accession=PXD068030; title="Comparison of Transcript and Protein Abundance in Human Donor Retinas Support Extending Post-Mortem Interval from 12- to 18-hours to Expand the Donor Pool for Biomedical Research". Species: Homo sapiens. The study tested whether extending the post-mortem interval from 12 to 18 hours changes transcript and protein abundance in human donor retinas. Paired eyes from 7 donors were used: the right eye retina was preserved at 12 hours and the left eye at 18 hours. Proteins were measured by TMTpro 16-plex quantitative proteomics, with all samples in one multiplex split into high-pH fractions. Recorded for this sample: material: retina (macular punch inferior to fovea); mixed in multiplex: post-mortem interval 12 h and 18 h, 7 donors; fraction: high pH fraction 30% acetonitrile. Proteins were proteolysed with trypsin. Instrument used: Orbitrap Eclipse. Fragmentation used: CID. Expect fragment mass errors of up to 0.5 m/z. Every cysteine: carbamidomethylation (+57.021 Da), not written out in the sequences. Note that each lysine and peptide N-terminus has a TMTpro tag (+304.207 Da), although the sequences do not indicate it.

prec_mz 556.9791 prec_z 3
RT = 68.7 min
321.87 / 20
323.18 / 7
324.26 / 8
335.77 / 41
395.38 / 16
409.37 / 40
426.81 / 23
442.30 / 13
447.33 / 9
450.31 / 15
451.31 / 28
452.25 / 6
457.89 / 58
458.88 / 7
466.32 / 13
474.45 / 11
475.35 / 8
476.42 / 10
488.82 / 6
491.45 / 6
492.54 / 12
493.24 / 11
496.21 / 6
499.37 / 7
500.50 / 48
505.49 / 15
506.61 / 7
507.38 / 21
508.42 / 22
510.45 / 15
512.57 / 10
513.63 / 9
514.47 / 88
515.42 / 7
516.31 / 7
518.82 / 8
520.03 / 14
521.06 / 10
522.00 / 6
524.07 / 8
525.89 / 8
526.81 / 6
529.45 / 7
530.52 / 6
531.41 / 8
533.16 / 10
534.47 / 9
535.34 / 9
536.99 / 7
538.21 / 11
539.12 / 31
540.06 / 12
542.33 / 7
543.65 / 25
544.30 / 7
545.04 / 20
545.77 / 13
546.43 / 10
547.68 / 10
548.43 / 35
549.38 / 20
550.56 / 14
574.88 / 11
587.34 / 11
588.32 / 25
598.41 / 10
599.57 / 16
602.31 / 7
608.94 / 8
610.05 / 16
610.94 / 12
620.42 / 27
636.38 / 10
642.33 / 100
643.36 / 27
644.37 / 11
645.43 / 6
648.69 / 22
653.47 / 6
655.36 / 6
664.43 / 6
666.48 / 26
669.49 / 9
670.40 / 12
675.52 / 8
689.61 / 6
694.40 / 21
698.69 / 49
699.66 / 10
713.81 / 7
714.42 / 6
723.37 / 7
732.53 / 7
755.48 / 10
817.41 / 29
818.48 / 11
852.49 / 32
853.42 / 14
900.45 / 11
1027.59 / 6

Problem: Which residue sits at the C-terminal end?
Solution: The residue is arginine (R).

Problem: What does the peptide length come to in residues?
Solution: Its length is 11 residues.

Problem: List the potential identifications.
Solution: {"HIDFPIPCPLR": "near certain"}

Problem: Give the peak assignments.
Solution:
* 321.87 = y5^2
* 335.77 = b3^2
* 409.37 = b4^2
* 426.81 = y7^2
* 442.30 = b1
* 457.89 = b5^2
* 500.50 = y8^2
* 514.47 = b6^2
* 642.33 = y5 or a3
* 670.40 = b3
* 755.48 = y6
* 817.41 = b4
* 818.48 = b4 iso1
* 852.49 = y7
* 853.42 = y7 iso1
* 1027.59 = b6

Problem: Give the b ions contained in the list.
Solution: b1, b3, b4, b5 and b6.

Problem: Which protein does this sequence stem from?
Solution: Mitogen-activated protein kinase kinase kinase kinase 3 (MAP4K3, Q8IVH8), residues 713 to 723.

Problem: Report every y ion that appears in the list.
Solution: y5, y6, y7 and y8.

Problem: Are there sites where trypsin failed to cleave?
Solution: Missed sites: 0.